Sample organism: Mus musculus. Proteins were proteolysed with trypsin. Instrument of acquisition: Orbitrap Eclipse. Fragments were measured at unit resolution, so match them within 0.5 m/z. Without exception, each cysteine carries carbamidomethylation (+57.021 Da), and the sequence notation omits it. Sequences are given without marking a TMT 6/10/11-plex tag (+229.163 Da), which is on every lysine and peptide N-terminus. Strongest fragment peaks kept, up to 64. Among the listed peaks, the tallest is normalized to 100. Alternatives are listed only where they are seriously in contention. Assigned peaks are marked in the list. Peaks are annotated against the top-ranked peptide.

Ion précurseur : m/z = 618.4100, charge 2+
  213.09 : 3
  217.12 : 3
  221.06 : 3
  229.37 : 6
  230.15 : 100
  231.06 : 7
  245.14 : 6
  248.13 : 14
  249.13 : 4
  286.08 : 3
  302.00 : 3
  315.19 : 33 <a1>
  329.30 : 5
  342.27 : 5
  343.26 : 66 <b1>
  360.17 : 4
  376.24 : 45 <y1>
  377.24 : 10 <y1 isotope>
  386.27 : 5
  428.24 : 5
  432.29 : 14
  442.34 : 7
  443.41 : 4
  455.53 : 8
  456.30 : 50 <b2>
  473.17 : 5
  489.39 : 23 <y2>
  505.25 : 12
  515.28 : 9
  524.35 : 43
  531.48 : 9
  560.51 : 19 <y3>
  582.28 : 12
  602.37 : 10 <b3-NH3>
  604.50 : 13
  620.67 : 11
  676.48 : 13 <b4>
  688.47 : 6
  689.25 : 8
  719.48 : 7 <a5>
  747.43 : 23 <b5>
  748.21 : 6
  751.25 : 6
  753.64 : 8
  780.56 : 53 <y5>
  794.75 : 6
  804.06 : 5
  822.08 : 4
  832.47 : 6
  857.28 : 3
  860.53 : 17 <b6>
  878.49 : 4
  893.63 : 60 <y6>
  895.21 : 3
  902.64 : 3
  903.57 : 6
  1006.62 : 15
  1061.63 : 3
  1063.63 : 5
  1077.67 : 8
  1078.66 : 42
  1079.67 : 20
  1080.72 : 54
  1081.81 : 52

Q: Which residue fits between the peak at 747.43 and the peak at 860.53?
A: The spacing of 113.10 matches leucine or isoleucine (L/I), whose residue mass is 113.08.

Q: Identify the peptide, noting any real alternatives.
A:
1) LLYGAIK (confidence 99%)

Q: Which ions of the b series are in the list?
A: b1, b2, b4, b5 and b6.

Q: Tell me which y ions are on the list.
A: y1, y2, y3, y5 and y6.

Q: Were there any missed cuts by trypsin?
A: No missed cleavages.

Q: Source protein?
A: Dimethylaniline monooxygenase [N-oxide-forming] 2 (Fmo2, Q8K2I3), residues 292 to 298.